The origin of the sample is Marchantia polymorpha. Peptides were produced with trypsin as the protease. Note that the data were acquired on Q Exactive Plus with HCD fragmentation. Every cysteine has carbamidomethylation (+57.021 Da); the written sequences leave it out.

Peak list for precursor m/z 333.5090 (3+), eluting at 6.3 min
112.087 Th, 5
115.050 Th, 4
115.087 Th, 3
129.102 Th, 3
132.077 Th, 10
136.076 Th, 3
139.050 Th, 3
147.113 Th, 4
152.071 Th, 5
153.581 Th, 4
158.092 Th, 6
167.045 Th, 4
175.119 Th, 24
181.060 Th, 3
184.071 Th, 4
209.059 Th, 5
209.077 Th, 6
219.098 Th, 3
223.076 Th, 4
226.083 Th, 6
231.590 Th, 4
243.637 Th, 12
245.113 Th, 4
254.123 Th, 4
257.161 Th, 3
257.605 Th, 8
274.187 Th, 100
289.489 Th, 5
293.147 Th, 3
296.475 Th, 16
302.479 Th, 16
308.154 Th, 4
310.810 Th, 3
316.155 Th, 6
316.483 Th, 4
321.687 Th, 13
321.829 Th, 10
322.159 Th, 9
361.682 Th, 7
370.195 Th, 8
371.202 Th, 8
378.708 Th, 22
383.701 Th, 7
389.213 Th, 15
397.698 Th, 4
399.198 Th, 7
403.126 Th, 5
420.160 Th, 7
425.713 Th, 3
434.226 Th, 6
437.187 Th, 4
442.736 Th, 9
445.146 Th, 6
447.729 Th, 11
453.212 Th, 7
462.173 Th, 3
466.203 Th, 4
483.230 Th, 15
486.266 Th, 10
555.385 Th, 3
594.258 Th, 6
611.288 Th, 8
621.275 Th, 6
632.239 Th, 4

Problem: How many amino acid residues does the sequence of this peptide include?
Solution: 8 residues.

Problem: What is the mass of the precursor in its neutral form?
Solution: By the relation M = (m/z − 1.00728) × 3, M is 997.505 Da.

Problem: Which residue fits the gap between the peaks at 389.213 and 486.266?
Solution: The gap amounts to 97.053; the matching residue is proline (P) at residue mass 97.053.

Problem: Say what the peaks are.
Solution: 112.087 Imm-R-NH3 | 158.092 y1-NH3 | 175.119 y1 | 226.083 b2-NH3 | 243.637 y4++ | 257.161 y2-NH3 | 274.187 y2 | 321.687 y5++ | 370.195 y6-NH3++ | 371.202 y3-H2O | 378.708 y6++ | 389.213 y3 | 434.226 y7-NH3++ | 442.736 y7++ | 483.230 internal NRPD | 486.266 y4

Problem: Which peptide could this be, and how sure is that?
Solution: NQNRPDVR
Assignment confidence: confident

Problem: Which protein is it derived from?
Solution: DNA damage-binding protein 1 (AXG93_1838s1280, A0A176WEZ4), residues 259 to 266.

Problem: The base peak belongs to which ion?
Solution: The peak at m/z 274.187 belongs to y2, i.e. the last 2 residues (VR), charge 1+.